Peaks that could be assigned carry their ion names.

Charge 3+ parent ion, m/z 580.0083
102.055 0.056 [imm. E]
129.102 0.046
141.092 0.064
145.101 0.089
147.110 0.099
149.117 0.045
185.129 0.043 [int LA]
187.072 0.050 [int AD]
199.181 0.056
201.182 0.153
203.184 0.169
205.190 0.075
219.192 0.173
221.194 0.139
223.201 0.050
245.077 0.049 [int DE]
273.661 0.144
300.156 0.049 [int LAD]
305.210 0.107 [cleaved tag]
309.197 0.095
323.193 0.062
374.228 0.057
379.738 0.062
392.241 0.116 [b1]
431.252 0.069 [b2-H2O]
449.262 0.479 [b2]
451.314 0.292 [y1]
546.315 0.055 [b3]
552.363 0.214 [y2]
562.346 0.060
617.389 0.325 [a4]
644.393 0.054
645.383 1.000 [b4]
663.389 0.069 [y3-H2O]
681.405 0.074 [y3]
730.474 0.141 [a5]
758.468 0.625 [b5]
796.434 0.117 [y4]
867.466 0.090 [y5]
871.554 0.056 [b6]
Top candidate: [iTRAQ8plex]-SGPVLLADETK[iTRAQ8plex] [secure, 99%]
Formula: C63[13C]14H132N18[15N]2O24
Explained intensity: 71%

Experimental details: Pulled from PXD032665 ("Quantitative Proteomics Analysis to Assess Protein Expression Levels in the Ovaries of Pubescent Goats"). The sample material stems from Capra hircus. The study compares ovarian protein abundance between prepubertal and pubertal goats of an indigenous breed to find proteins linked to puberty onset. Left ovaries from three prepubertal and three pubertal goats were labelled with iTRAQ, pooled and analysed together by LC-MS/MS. Sample conditions: strain: Anhui white goat; material: ovary; itraq mix: prepubertal and pubertal ovaries. The proteins had been digested by trypsin. Instrument | Q Exactive HF.